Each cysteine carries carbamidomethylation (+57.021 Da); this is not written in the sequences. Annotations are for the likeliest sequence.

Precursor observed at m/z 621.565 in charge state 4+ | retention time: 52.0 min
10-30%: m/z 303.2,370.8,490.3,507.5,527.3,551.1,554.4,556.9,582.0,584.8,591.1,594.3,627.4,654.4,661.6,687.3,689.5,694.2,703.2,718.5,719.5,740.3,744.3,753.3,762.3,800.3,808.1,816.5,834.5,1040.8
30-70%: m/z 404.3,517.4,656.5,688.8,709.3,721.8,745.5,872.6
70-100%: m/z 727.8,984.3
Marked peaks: nothing assigned
Likeliest peptide: no reliable match

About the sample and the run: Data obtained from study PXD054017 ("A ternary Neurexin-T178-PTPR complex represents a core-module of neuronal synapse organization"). Species in the dataset: Mus musculus and Rattus norvegicus. Recorded for this sample: material: brain membrane fraction; genotype: HA-CBLN1 knock-in; treatment: affinity purification with anti-HA-CBLN1; method: Orbitrap Elite, CID top10. The proteins underwent trypsin digestion. Fragment masses are of low resolution, good to about 0.5 m/z.